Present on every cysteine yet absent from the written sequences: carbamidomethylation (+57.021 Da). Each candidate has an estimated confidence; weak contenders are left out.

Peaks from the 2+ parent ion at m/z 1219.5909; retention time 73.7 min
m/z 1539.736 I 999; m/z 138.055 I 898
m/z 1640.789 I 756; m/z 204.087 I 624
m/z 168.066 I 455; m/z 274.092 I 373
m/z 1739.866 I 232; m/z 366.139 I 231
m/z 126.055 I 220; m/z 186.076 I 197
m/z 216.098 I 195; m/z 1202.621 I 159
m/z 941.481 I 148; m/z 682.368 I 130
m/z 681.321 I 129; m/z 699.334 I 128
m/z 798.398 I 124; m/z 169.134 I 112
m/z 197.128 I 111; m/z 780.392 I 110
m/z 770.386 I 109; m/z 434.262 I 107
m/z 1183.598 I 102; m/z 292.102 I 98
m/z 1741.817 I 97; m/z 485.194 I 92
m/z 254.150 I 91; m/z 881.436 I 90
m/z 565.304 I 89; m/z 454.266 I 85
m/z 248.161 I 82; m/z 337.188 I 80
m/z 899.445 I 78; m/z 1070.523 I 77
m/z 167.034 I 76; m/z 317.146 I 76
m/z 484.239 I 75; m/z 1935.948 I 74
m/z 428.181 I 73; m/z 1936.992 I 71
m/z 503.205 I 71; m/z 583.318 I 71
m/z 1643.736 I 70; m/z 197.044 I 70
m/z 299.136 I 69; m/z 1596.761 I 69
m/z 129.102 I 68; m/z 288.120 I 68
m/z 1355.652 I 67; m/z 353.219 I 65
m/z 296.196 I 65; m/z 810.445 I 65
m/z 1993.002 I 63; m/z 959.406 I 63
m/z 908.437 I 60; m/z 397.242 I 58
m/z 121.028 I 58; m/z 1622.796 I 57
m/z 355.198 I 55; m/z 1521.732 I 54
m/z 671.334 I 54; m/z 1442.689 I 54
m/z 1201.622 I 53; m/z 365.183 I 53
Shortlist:
1. SQTEGPVVTPSGDIEMQTFSVTK	99%
PTMs: none
Explained intensity: 53%
Bonds covered: 16 of 22
Neutral mass: 2437.167 Da
Fragment assignments: 248.161 y2, 434.262 y4, 682.368 y6, 810.445 y7, 941.481 y8, 1070.523 y9, 1183.598 y10, 1355.652 y12, 1442.689 y13, 1539.736 y14, 770.386 y14++, 1640.789 y15, 1739.866 y16, 1935.948 y18, 1993.002 y19, 216.098 b2, 317.146 b3, 503.205 b5, 699.334 b7, 798.398 b8, 899.445 b9, 129.102 y1-H2O, 1521.732 y14-H2O, 1622.796 y15-H2O, 299.136 b3-H2O, 428.181 b4-H2O, 485.194 b5-H2O, 681.321 b7-H2O, 780.392 b8-H2O, 881.436 b9-H2O, 671.334 a7, 169.134 internal-PV-CO, 197.128 internal-PV, 254.150 internal-GPV, 288.120 internal-TEG, 296.196 internal-PVV, 353.219 internal-GPVV, 397.242 internal-PVVT

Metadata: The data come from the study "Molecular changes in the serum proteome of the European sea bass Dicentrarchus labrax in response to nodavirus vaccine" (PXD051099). Sample organism: Dicentrarchus labrax. Conditions of this sample: material: blood serum. Protease used: trypsin. Run on Orbitrap Exploris 480.